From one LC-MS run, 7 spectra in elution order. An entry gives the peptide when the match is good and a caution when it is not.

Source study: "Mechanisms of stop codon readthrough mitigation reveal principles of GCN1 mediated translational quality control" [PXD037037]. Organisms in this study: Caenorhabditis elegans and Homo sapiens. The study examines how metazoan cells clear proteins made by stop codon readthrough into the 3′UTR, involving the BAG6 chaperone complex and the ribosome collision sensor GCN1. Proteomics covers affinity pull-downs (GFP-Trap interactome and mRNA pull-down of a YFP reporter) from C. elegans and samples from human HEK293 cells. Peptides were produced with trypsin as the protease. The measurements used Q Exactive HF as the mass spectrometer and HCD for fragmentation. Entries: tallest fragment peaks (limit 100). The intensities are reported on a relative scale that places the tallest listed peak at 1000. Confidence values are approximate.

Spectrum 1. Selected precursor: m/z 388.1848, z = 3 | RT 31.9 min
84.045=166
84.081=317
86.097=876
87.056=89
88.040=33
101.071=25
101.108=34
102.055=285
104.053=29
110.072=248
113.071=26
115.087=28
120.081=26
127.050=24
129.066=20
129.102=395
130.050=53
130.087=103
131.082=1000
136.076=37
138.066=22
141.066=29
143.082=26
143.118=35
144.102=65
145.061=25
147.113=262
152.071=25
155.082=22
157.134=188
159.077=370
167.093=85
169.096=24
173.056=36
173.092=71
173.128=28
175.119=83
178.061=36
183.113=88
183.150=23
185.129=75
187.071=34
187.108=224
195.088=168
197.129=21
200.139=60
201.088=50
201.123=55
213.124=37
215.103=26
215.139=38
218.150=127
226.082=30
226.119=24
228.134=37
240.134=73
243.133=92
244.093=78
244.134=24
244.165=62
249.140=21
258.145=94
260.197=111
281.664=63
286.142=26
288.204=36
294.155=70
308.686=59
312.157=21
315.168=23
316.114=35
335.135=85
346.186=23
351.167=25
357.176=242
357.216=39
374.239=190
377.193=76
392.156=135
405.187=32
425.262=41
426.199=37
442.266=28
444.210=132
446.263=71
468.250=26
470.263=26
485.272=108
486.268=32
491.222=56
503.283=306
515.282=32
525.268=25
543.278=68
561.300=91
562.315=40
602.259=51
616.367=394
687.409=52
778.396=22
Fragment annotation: imm E-H2O (84.045), imm K-NH3 (84.081), a1 (101.108), imm E (102.055), imm H (110.072), imm Y (136.076), b2-H2O (240.134), b2 (258.145), b3 (315.168), y2 (335.135), y6-H2O++ (351.167), b7-H2O++ (377.193), y3 (392.156), b4-H2O (426.199), b4 (444.210), y4 (491.222), a5 (515.282), b5-H2O (525.268), b5 (543.278), y5-H2O (602.259)
What it could be:
1. KEGEVEVGH(+15.99)Y (uncertain, 40%)

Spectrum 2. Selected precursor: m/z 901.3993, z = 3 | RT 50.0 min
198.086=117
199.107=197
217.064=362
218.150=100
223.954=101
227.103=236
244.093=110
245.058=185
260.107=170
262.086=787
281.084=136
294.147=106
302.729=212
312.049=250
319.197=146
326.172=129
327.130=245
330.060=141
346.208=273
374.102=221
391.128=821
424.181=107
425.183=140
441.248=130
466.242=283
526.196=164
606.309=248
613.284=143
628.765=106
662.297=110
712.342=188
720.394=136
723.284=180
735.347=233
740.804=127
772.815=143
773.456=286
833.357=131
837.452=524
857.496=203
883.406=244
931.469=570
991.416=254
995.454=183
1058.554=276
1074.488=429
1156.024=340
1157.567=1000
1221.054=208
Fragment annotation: b2-CH4SO (198.086), int(PE-CO) (199.107), y2 (218.150), int(PE) (227.103), int(NE) (244.093), b2-NH3 (245.058), b2 (262.086), y3 (319.197), int(VPE) (326.172), b3-CH4SO (327.130), b3-NH3 (374.102), b3 (391.128), y9++ (466.242), y6 (606.309), int(PVEGTE) (613.284), b13++ (723.284), y7 (735.347), b14++ (772.815), y9 (931.469), y19++ (995.454), y21++ (1074.488), y22++ (1156.024), y11 (1157.567)
What it could be:
1. M(+15.99)NEYGTSGEHEHGVPEPVEGTETAK selected as M+1 (probable, 90%)
Mods: oxidation on M1
Theoretical neutral mass: 2700.1610 Da
Matched intensity: 58%
Bonds covered: 11 of 24
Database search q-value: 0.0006
Protein: Cleft lip and palate transmembrane protein 1 homolog (C36B7.6, Q966P8)
Taxon: Caenorhabditis elegans

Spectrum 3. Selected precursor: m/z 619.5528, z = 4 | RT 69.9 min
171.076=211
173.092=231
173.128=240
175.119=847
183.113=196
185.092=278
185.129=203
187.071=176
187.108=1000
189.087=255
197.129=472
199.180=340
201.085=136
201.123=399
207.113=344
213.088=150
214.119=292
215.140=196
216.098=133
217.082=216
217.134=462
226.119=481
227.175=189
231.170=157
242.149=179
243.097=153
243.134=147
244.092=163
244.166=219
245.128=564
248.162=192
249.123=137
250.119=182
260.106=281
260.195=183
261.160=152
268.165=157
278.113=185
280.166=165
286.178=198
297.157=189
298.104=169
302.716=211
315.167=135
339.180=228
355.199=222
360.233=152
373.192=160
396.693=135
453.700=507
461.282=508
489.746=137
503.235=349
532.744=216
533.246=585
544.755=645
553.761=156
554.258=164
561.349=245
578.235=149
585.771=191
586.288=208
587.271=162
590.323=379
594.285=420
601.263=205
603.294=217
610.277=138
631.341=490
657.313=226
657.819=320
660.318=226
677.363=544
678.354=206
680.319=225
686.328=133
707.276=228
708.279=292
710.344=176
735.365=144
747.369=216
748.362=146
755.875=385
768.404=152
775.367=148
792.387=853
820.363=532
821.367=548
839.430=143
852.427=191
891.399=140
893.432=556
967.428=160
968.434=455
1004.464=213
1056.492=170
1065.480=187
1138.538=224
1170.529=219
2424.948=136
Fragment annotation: y1 (175.119), b2 (197.129), int(PQA) (297.157), int(TVN) (315.167), y6++ (339.180), y3 (360.233), y7++ (396.693), y4 (461.282), b9++ (503.235), y10++ (585.771), y5 (590.323), b11-H2O++ (594.285), b11++ (603.294), y6 (677.363), y13++ (735.365), y7-NH3 (775.367), y7 (792.387), y8 (893.432), y9 (1056.492), y10 (1170.529)
What it could be:
1. VPQAIEDHDVTVNYTDSETGKR selected as M+1 (secure, 99%)
Mods: none
Theoretical neutral mass: 2473.1721 Da
Matched intensity: 25%
Bonds covered: 12 of 21
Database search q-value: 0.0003
Protein: Translocon-associated protein subunit beta (CELE_K08F4.3, Q21352)
Taxon: Caenorhabditis elegans

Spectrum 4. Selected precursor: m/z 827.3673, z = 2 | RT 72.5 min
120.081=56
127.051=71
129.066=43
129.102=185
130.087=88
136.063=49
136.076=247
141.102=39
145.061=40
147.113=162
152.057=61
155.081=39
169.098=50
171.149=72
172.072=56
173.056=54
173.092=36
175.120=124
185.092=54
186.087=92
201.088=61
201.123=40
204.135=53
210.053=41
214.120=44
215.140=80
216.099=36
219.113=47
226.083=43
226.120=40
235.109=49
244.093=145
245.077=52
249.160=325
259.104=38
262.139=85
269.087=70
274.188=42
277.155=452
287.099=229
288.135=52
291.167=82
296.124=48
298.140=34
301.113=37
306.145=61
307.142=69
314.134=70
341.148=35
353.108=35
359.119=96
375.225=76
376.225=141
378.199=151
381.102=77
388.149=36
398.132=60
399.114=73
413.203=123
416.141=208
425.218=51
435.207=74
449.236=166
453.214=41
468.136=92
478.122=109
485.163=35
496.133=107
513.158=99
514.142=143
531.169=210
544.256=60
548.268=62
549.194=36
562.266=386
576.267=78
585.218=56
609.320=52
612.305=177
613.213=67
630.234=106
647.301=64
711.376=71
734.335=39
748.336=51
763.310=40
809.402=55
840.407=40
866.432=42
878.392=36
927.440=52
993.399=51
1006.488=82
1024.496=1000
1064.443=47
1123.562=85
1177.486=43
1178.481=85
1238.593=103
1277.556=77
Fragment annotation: y1-H2O (129.102), y1-NH3 (130.087), imm Y (136.076), a2 (145.061), y1 (147.113), int(GN) (172.072), b2 (173.056), int(PS) (185.092), y2 (204.135), int(NE-CO) (216.099), int(NE-H2O) (226.083), int(YA) (235.109), int(NE) (244.093), int(ED) (245.077), a3 (259.104), b3-H2O (269.087), b3 (287.099), y3 (291.167), int(PSE-H2O) (296.124), int(GNE) (301.113), int(PSE) (314.134), int(NED) (359.119), y4 (378.199), a4 (388.149), b4-H2O (398.132), b4-NH3 (399.114), int(VPSE) (413.203), b4 (416.141), y5 (449.236), b5-H2O (513.158), b5-NH3 (514.142), b5 (531.169), int(PSEVY) (576.267), y6 (612.305), b6-NH3 (613.213), b6 (630.234), int(PSEVYA) (647.301), y7 (711.376), y8 (840.407), y9 (927.440), y10-H2O (1006.488), y10 (1024.496), y11 (1123.562), y12 (1238.593)
What it could be:
1. N(+0.98)GNEDVPSEVYASSGK (favoured, 70%)
2. NGN(+0.98)EDVPSEVYASSGK (outside chance, 25%)
These differ only in where the modification sits.
Protein: Conserved regulator of innate immunity protein 3 (cri-3, Q21018)
Taxon: Caenorhabditis elegans

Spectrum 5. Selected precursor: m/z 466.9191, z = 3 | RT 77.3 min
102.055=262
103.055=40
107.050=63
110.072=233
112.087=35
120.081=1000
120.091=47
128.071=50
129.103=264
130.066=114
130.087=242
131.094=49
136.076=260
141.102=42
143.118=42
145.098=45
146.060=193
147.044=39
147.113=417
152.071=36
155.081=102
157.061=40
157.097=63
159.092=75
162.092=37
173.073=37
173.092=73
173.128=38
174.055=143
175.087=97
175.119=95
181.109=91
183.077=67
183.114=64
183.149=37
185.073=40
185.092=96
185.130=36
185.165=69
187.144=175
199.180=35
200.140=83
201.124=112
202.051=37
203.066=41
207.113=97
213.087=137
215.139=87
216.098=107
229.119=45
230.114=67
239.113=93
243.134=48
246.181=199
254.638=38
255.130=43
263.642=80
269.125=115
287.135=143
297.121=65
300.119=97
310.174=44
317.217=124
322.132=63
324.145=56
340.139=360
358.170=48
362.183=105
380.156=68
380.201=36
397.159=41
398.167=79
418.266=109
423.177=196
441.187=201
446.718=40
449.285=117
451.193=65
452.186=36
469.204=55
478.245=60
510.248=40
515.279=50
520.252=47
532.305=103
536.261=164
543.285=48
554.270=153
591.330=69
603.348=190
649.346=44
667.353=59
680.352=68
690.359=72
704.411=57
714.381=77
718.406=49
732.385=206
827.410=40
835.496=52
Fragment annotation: imm E (102.055), imm H (110.072), y1-H2O (129.103), y1-NH3 (130.087), y1 (147.113), imm W (159.092), a1 (175.087), y4-NH3++ (201.124), y2 (246.181), int(ANT-H2O) (269.125), int(ANT) (287.135), y3 (317.217), b2-H2O (322.132), b2 (340.139), int(ANTA) (358.170), y4 (418.266), b3-H2O (423.177), b3 (441.187), y5-NH3 (515.279), y5 (532.305), b4-H2O (536.261), b4 (554.270), y6 (603.348), b5-H2O (649.346), b5 (667.353), y7-H2O (714.381), y7 (732.385)
What it could be:
1. W(+15.99)HTLIEANTAVK (uncertain, 60%)
2. WH(+15.99)TLIEANTAVK (outside chance, 15%)
These differ only in where the modification sits.

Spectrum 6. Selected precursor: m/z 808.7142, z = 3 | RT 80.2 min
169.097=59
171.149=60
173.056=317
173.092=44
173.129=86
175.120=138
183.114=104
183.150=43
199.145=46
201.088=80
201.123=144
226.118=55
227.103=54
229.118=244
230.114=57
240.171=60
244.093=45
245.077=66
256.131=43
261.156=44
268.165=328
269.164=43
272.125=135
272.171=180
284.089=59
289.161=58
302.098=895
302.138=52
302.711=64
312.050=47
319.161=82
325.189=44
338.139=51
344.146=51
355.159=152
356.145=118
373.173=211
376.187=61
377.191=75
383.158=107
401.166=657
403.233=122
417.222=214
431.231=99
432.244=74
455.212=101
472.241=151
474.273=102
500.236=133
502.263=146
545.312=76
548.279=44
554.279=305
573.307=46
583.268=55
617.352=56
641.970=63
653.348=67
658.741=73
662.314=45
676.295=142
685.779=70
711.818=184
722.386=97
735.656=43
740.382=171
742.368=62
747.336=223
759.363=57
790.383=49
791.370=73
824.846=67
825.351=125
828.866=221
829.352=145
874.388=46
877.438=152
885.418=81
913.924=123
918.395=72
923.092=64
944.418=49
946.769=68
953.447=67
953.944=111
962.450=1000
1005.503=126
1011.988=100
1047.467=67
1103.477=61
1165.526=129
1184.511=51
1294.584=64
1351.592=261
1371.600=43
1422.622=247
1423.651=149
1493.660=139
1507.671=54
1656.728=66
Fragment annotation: int(VV-CO) (171.149), b2 (173.056), y1 (175.120), int(VV) (199.145), int(EV-CO) (201.123), int(EV) (229.118), int(DE) (245.077), int(PGL) (268.165), b3-H2O (284.089), y2 (289.161), b3 (302.098), int(DEV) (344.146), a4 (373.173), b4-H2O (383.158), b4 (401.166), y4 (417.222), int(PGLY) (431.231), a5 (472.241), b5 (500.236), int(PGLYA) (502.263), y5 (554.279), int(PGLYAA) (573.307), y11++ (583.268), y6 (653.348), y13++ (676.295), y14++ (711.818), y7 (740.382), y15++ (747.336), y16++ (828.866), y8 (877.438), y17++ (885.418), y18++ (913.924), y19-H2O++ (953.447), y19-NH3++ (953.944), y19++ (962.450), y10 (1005.503), y20++ (1011.988), y11 (1165.526), y12 (1294.584), y13 (1351.592), y14 (1422.622), y15 (1493.660), y16 (1656.728)
What it could be:
1. GDEVVPGLYAAGEC(+57.02)GAHSVHGANR selected as M+1 (secure, 99%)
Mods: carbamidomethylation on C14
Theoretical neutral mass: 2422.1084 Da
Matched intensity: 66%
Bonds covered: 20 of 23
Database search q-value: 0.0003
Protein: Succinate dehydrogenase [ubiquinone] flavoprotein subunit, mitochondrial (sdha-1, Q09508)
Taxon: Caenorhabditis elegans

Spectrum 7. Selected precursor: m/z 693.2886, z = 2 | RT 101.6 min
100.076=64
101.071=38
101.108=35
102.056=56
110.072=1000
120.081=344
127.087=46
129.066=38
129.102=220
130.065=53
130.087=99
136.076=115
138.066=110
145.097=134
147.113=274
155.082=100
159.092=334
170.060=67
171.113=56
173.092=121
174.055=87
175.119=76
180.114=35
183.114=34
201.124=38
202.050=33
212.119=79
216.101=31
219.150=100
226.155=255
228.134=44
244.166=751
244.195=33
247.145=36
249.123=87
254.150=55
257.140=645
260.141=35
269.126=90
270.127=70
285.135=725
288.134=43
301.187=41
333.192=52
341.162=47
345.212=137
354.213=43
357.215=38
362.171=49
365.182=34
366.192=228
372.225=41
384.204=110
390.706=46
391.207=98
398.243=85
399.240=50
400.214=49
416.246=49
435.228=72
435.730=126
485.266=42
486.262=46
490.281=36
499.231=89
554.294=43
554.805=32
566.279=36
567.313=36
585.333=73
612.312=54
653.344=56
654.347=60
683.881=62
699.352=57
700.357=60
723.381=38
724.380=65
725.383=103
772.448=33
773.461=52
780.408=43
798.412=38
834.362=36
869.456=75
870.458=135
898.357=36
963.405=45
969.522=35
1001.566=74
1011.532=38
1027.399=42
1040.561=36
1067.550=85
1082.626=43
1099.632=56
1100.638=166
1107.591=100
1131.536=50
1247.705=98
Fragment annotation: imm Q (101.071), imm K (101.108), imm E (102.056), y1-H2O (129.102), y1-NH3 (130.087), a2 (145.097), y1 (147.113), b2-H2O (155.082), imm W (159.092), b2 (173.092), b3-H2O (341.162), y2 (365.182), y6-CH4SO (834.362), y6 (898.357), y7-CH4SO (963.405), y7 (1027.399)
What it could be:
1. ATWEEM(+15.99)EQW(+31.99)K (outside chance, 35%)